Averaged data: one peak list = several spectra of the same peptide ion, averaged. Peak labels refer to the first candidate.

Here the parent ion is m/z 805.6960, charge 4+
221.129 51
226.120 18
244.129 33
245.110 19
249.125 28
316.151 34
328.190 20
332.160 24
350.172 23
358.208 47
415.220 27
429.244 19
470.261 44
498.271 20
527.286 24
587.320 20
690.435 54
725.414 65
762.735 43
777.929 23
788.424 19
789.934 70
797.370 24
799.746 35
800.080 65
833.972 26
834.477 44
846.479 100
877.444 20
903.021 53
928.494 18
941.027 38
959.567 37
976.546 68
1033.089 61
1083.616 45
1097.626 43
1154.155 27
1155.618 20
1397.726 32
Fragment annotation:
498.271,y4
725.414,y13^2
789.934,y14^2
846.479,y15^2
903.021,y16^2
959.567,y17^2
1033.089,y18^2
1097.626,y19^2
1154.155,y20^2
316.151,b3
415.220,b4
1155.618,b10
1397.726,b12-H2O
328.190,int(DVI)
470.261,int(VIEQ)
Best candidate: LSDVIEQQLEFLILEGTLRPGEKLPPER
Posterior probability: 90%
Modified residues: none | Intensity explained: 44% | Bond coverage: 11 of 27 | Protein match: Pyruvate dehydrogenase complex repressor (pdhR, P0ACL9) | Order not shown by the fragments: L1-D3, I5-Q8, G16-L24, P25-R28

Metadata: Derived from Escherichia coli. Spectra were acquired by HCD fragmentation.